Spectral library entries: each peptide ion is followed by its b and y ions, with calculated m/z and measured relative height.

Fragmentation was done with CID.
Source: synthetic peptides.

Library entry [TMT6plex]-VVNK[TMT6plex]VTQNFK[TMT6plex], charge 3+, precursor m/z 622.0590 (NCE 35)
329.2386(0.214)(b1) 376.2757(0.250)(y1) 428.3070(0.143)(b2) 450.3076(0.607)(b4++) 499.8418(0.679)(b5++) 523.3442(0.250)(y2) 542.3500(0.107)(b3) 550.3656(0.607)(b6++)
614.3949(0.286)(b7++) 637.3871(0.393)(y3) 661.9135(0.143)(y7++) 671.4164(0.393)(b8++) 718.9349(0.571)(y8++) 744.9506(0.322)(b9++) 765.4457(0.322)(y4) 768.4691(1.000)(y9++)
866.4933(0.571)(y5) 899.6078(0.036)(b4) 965.5618(0.107)(y6) 998.6763(0.036)(b5)

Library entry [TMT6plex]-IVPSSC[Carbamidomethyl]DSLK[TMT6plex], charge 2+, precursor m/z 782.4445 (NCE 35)
343.2543(0.400)(b1) 376.2757(0.170)(y1) 442.3227(0.460)(b2) 489.3598(0.050)(y2) 561.7867(0.080)(y8++) 576.3918(0.560)(y3) 611.3210(0.070)(y9++) 626.4075(0.020)(b4)
691.4188(0.040)(y4) 713.4395(0.020)(b5) 851.4494(0.050)(y5) 938.4814(0.050)(y6) 988.4971(0.390)(b7) 1025.5134(0.030)(y7) 1075.5292(0.030)(b8) 1122.5663(1.000)(y8)
1188.6132(0.060)(b9) 1221.6346(0.250)(y9)

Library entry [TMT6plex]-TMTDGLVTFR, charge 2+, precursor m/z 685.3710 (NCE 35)
322.1874(0.030)(y2) 331.2179(0.100)(b1) 404.2216(0.010)(y7++) 423.2350(0.050)(y3) 462.2584(0.090)(b2) 520.2657(0.020)(y9++) 522.3035(0.040)(y4) 563.3060(0.220)(b3)
635.3875(0.150)(y5) 678.3330(0.810)(b4) 692.4090(1.000)(y6) 735.3544(0.190)(b5) 807.4359(0.070)(y7) 848.4385(0.240)(b6) 908.4836(0.120)(y8) 947.5070(0.280)(b7)
1039.5240(0.190)(y9) 1048.5546(0.070)(b8) 1195.6230(0.050)(b9)

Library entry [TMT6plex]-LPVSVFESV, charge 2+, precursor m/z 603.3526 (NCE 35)
205.1183(0.188)(y2) 334.1609(0.104)(y3) 343.2543(0.208)(b1) 481.2293(0.375)(y4) 539.3754(0.271)(b3) 580.2977(0.146)(y5) 626.4075(0.104)(b4) 667.3297(0.146)(y6)
725.4759(1.000)(b5) 863.4509(0.188)(y8) 872.5443(0.396)(b6) 1001.5869(0.709)(b7)

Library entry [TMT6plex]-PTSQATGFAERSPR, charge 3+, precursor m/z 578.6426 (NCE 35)
175.1190(0.116)(y1) 272.1717(0.256)(y2) 359.2037(0.372)(y3) 428.2707(0.674)(b2) 431.7301(0.163)(y7++) 460.2408(0.163)(y8++) 510.7647(0.116)(y9++) 515.3027(0.395)(b3)
610.3115(0.093)(y11++) 643.3613(0.976)(b4) 644.3475(0.302)(y5) 653.8286(0.279)(y12++) 688.3620(0.442)(b11++) 704.3524(0.372)(y13++) 714.3984(0.674)(b5) 715.3846(0.326)(y6)
731.8781(0.395)(b12++) 780.4044(1.000)(b13++) 815.4460(0.256)(b6) 862.4530(0.023)(y7) 872.4675(0.604)(b7) 919.4744(0.046)(y8) 1019.5359(0.093)(b8) 1020.5221(0.093)(y9)
1090.5730(0.070)(b9) 1091.5592(0.070)(y10) 1219.6156(0.442)(y11)

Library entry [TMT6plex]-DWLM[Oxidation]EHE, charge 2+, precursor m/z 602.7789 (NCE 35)
285.1194(0.470)(y2) 345.1971(0.360)(b1) 414.1619(0.130)(y3) 529.2524(0.980)(b6++) 531.2765(0.170)(b2) 561.1973(0.510)(y4) 644.3605(0.500)(b3) 674.2814(0.040)(y5)
791.3959(0.560)(b4) 860.3607(0.170)(y6) 920.4385(1.000)(b5) 1057.4974(0.020)(b6)

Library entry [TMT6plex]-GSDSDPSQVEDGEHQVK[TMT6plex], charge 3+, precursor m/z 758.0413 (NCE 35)
287.1917(0.040)(b1) 302.2050(0.030)(y3++) 370.7345(0.120)(y4++) 376.2757(0.200)(y1) 463.7665(0.240)(y6++) 475.3441(0.260)(y2) 489.2506(0.180)(b3) 521.2800(0.060)(y7++)
576.2827(0.040)(b4) 585.8013(0.090)(y8++) 603.4027(0.260)(y3) 635.3354(0.060)(y9++) 691.3096(1.000)(b5) 699.3647(0.070)(y10++) 740.4617(0.820)(y4) 742.8807(0.200)(y11++)
791.4072(0.890)(y12++) 835.3606(0.140)(b14++) 848.9206(0.020)(y13++) 869.5042(0.010)(y5) 875.3944(0.040)(b7) 892.4366(0.140)(y14++) 899.3899(0.200)(b15++) 926.5257(0.100)(y6)
948.9241(0.120)(b16++) 949.9501(0.040)(y15++) 1003.4530(0.060)(b8) 1041.5526(0.130)(y7) 1102.5214(0.060)(b9) 1170.5952(0.060)(y8) 1231.5640(0.040)(b10) 1269.6637(0.030)(y9)
1346.5909(0.120)(b11) 1403.6124(0.010)(b12) 1532.6550(0.060)(b13)

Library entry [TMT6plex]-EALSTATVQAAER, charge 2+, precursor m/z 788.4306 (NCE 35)
304.1616(0.030)(y2) 359.2128(0.580)(b1) 375.1987(0.040)(y3) 387.7089(0.020)(y7++) 430.2499(0.670)(b2) 446.2358(0.110)(y4) 473.7513(0.020)(y9++) 543.3340(0.860)(b3)
573.8093(0.010)(y11++) 574.2944(0.160)(y5) 630.3660(0.430)(b4) 673.3628(0.170)(y6) 731.4137(0.260)(b5) 774.4105(0.490)(y7) 802.4508(0.230)(b6) 845.4476(0.320)(y8)
903.4985(0.320)(b7) 946.4952(0.420)(y9) 1002.5669(0.190)(b8) 1033.5272(1.000)(y10) 1130.6255(0.250)(b9) 1146.6113(0.520)(y11) 1201.6626(0.230)(b10) 1217.6484(0.850)(y12)
1272.6997(0.110)(b11) 1401.7423(0.430)(b12)